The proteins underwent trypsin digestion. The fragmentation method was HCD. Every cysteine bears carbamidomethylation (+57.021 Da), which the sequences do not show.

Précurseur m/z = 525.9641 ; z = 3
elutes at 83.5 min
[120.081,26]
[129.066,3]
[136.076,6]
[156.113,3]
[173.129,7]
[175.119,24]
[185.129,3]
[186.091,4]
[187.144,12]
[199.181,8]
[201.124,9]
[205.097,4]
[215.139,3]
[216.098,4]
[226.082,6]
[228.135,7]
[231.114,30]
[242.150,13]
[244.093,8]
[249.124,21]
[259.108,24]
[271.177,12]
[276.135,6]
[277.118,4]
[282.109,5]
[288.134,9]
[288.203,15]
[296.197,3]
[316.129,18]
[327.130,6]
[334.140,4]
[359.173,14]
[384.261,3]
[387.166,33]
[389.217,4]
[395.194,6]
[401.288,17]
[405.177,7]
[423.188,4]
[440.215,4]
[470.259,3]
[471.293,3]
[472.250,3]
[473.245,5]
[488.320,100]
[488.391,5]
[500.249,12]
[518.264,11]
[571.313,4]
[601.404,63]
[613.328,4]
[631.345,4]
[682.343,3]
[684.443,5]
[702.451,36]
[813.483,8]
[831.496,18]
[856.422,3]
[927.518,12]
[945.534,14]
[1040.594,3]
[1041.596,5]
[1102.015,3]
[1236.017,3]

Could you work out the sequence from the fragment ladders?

The 3+ precursor ion, m/z 525.9641, has neutral mass 1574.870 Da.

y ladder, starting at 19.018 for water plus a proton, read from the C-terminus:
y1 175.119: +156.101 = R
y2 288.203: +113.084 = L/I
y3 401.288: +113.085 = L/I
y4 488.320: +87.032 = S
y5 601.404: +113.084 = L/I
y6 702.451: +101.047 = T
y7 831.496: +129.045 = E
y8 945.534: +114.038 = N
From the end of the y ladder to the whole peptide (MH+): 630.34 = a gap of unknown composition

b-ion series, N-terminus onward, starting at 1.007 (a proton):
b2 277.118: +276.111 = a mass that would fit E + F
b3 334.140: +57.022 = G
b4 405.177: +71.037 = A
b5 518.264: +113.087 = L/I
b6 631.345: +113.081 = L/I

From these steps alone: {276.111}GALLNETLSLLR. Each L may be isoleucine.

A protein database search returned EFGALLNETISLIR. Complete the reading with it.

Gap 276.111 -> EF (276.111)
Peptide mass: 1574.867 Da (calculated).

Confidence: 99%
Peak labels:
* 488.320 = y(4)
* 601.404 = y(5)
* 702.451 = y(6)
* 387.166 = b(4)-H2O
* 120.081 = imm. F
* 175.119 = y(1)
* 259.108 = b(2)-H2O
* 249.124 = a(2)
* 316.129 = b(3)-H2O
* 831.496 = y(7)
* 401.288 = y(3)
* 288.203 = y(2)
* 945.534 = y(8)
* 242.150 = int. GAL
* 927.518 = y(8)-H2O
* 500.249 = b(5)-H2O
* 271.177 = y(2)-NH3
* 187.144 = int. TI-CO
* 518.264 = b(5)
* 201.124 = int. IS
* 244.093 = int. NE
* 813.483 = y(7)-H2O
* 173.129 = int. IS-CO
* 228.135 = int. LN
* 405.177 = b(4)
* 226.082 = int. NE-H2O
* 276.135 = int. FGA
* 1041.596 = y(9)-NH3
* 684.443 = y(6)-H2O
* 216.098 = int. NE-CO
* 334.140 = b(3)
* 277.118 = b(2)
* 631.345 = b(6)
* 205.097 = int. FG
* 389.217 = int. FGAL
* 856.422 = b(8)-H2O
* 185.129 = int. AL
* 129.066 = int. GA
* 471.293 = y(4)-NH3
* 470.259 = int. LLNE
* 384.261 = y(3)-NH3
* 215.139 = int. TI